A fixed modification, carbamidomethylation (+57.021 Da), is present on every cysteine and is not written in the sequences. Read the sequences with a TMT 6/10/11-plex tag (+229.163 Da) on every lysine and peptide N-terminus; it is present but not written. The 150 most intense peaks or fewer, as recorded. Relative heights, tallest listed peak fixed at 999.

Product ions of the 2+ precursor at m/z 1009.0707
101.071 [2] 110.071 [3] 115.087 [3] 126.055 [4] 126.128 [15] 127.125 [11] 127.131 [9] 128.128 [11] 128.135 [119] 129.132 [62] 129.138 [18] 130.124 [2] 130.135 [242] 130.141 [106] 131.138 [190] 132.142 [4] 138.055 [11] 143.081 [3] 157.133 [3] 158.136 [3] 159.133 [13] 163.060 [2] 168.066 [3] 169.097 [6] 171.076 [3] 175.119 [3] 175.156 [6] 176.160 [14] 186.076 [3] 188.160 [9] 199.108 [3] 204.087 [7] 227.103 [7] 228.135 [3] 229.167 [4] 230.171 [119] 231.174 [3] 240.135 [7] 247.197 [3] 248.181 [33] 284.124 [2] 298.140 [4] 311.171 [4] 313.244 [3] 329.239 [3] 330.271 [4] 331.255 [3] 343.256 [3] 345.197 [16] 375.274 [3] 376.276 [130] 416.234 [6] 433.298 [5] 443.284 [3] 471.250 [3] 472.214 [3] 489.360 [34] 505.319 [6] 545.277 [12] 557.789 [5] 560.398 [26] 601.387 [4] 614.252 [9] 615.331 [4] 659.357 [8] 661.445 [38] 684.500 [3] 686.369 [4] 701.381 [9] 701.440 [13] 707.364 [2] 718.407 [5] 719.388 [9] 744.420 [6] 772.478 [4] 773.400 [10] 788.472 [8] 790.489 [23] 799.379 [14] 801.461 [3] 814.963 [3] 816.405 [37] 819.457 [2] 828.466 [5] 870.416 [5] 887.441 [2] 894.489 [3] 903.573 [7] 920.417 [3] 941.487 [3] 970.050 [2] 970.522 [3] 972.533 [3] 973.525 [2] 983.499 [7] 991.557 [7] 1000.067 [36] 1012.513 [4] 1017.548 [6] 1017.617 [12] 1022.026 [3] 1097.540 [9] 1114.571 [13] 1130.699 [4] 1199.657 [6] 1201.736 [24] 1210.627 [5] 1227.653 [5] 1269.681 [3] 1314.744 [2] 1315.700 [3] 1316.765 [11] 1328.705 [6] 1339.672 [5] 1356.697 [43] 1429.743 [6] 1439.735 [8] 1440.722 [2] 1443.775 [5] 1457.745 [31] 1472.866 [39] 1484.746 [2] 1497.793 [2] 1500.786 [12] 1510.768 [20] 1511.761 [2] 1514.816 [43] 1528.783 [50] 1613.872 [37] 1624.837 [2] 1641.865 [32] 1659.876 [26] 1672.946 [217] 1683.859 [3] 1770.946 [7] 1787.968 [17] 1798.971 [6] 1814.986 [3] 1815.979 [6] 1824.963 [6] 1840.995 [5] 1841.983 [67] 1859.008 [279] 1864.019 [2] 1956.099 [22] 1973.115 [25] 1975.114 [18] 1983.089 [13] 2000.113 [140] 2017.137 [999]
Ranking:
1. DAERDALNIETAIK - near certain, 99%
Molecular formula: C81[13C]8H151N21[15N]2O29 | Theoretical neutral mass: 2016.1257 Da | Mass error: +0.6 ppm | Backbone bonds with an ion: 13 of 13 | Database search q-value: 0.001 | Precursor neutral mass: 2016.127 Da | Order taken from the database: none
Matched peaks:
2017.137 → p
130.135 → reporter ion
1672.946 → y13
131.138 → reporter ion
376.276 → y1
230.171 → whole tag
128.135 → reporter ion
130.141 → reporter ion
129.132 → reporter ion
1528.783 → b12
1356.697 → b10
1472.866 → y11
661.445 → y4
816.405 → b5
1613.872 → a13
1000.067 → p-18(2+)
489.360 → y2
1641.865 → b13
1457.745 → b11
560.398 → y3
1201.736 → y9
790.489 → y5
1510.768 → b12-18
129.138 → reporter ion
345.197 → b1
126.128 → reporter ion
799.379 → b5-17
1114.571 → b8
545.277 → b3
1017.617 → y7
1500.786 → a12
1316.765 → y10
128.128 → reporter ion
127.125 → reporter ion
127.131 → reporter ion
1097.540 → b8-17
701.381 → b4
1439.735 → b11-18
903.573 → y6
983.499 → b7-17
1328.705 → a10
1429.743 → a11
1199.657 → a9
416.234 → b2
828.466 → y13-17(2+)
870.416 → b6-17
1339.672 → b10-17
557.789 → b8(2+)
1227.653 → b9
1210.627 → b9-17
772.478 → y5-18
1130.699 → y8
132.142 → reporter ion+i
801.461 → y12(2+)
472.214 → int. AERD
231.174 → whole tag+i
887.441 → b6
1511.761 → b12-18+i
1624.837 → b13-17

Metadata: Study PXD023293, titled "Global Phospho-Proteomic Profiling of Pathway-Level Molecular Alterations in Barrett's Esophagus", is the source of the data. Sample from Homo sapiens. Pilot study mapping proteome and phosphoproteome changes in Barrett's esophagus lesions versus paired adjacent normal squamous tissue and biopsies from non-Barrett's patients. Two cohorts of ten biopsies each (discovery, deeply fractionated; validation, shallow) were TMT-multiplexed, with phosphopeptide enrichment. Experimental condition: material: esophageal biopsy; multiplexed: Barrett's esophagus, paired adjacent normal and non-Barrett's control biopsies. Proteins were proteolysed with trypsin. The mass spectrometer was Q Exactive HF-X. The peak lists were processed by MaxQuant, which moves fragments of known charge to their 1+ m/z.